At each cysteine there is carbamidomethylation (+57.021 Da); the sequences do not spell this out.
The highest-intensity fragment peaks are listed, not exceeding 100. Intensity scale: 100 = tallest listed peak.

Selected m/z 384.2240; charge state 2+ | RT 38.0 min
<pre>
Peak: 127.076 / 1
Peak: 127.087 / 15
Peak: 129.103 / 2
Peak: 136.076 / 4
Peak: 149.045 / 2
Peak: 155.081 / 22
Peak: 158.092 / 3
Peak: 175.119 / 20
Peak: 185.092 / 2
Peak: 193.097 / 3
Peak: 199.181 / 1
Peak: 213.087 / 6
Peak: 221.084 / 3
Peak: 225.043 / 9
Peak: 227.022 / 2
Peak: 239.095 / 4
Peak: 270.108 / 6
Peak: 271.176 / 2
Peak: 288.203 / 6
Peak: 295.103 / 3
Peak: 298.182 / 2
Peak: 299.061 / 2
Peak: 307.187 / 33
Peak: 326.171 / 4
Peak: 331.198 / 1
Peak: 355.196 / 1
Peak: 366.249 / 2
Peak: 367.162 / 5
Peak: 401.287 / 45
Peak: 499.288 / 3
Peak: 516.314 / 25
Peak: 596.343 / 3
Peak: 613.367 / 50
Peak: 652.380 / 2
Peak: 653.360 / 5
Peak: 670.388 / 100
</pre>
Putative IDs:
#1 PGPDLLR [0.99]
Bond coverage: 6 of 6
Protein's organism: Homo sapiens
Explained peaks: 127.087: a2; 155.081: b2; 158.092: y1-NH3; 175.119: y1; 185.092: int(PD-CO); 213.087: int(PD); 270.108: int(GPD); 271.176: y2-NH3; 288.203: y2; 298.182: y5-H2O^2; 307.187: y5^2; 326.171: int(PDL); 367.162: b4; 401.287: y3; 499.288: y4-NH3; 516.314: y4; 596.343: y5-NH3; 613.367: y5; 652.380: y6-H2O; 653.360: y6-NH3; 670.388: y6

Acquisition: The sample was taken from Homo sapiens. Protease for the digest: trypsin. Dissociation method: HCD.